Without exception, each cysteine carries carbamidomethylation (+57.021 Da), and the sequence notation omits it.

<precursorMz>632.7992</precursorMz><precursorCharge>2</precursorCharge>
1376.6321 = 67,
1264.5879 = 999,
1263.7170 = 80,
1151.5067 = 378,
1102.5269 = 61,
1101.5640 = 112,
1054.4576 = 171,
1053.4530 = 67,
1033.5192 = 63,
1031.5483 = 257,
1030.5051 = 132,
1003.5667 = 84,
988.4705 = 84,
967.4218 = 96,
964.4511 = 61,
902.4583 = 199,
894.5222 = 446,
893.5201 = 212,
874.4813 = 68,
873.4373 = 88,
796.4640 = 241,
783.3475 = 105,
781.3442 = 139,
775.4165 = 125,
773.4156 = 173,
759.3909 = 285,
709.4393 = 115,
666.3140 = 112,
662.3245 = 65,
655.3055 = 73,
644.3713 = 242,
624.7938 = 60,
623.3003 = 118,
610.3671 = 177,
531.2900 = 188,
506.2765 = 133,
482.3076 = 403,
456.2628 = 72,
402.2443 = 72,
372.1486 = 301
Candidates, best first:
  LPSWDCPHPR 0.90
Calculated monoisotopic mass: 1263.5819 Da
Matched intensity: 29%
Bond coverage: 6 of 9
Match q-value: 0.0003
Source protein: CCN family member 5 (CCN5, O76076)
Peak annotations: 506.2765 y4; 666.3140 y5; 781.3442 y6; 967.4218 y7; 1054.4576 y8; 1151.5067 y9; 1264.5879 prec

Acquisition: Sample species: Homo sapiens. The proteins were cleaved with trypsin. For these measurements the instrument was timsTOF Pro. Fragments with a clear isotope pattern were recalculated as singly charged ions.